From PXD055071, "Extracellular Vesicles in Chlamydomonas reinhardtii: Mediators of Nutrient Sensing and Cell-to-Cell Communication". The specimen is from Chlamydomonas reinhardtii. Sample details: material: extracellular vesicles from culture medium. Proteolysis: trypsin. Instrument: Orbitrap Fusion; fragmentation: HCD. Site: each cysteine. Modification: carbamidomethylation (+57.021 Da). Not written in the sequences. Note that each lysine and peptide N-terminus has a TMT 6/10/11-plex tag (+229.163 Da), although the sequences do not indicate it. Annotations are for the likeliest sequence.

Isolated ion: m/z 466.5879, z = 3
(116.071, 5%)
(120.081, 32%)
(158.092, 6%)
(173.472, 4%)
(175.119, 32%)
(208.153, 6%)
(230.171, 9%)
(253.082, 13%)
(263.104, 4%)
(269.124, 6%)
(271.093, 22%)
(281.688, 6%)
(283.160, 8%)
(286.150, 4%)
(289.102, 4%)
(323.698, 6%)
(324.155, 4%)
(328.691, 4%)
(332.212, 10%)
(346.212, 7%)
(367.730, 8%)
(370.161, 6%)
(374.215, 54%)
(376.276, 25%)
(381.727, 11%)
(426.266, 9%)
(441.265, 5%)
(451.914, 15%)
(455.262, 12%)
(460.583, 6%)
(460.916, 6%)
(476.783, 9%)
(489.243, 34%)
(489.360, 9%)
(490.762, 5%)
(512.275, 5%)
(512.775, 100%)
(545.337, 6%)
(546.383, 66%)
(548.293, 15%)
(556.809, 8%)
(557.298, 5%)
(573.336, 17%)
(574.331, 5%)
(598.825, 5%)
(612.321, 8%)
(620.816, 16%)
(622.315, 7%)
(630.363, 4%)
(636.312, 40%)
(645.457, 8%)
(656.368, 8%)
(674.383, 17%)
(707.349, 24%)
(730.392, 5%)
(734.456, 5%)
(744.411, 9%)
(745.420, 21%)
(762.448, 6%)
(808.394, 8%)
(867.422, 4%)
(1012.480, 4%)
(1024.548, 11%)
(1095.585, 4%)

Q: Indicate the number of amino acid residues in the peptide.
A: 10 amino acid residues.

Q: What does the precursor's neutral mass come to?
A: Take the m/z, subtract 1.00728, multiply what remains by 3, and you get 1396.742 Da.

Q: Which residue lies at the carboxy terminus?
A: Residue: arginine (R).

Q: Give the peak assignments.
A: 175.119: y1; 374.215: y3; 489.243: y4; 636.312: y5; 707.349: y6; 808.394: y7; 1012.480: y9; 346.212: b4 2+; 762.448: b5; 381.727: b5 2+; 455.262: b6 2+; 1024.548: b7; 512.775: b7 2+; 1095.585: b8; 548.293: b8 2+; 612.321: b9 2+; 158.092: y1-NH3; 286.150: y2-NH3; 426.266: b2-NH3; 573.336: b3-NH3; 674.383: b4-NH3; 745.420: b5-NH3; 734.456: a5; 460.583: prec-H2O 3+; 460.916: prec-NH3 3+; 263.104: int. FD; 120.081: F immonium; 230.171: intact tag

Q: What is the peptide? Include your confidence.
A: RGFTAFDAQR
Estimated confidence: 99%

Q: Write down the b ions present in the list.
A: b4, b5, b6, b7, b8 and b9.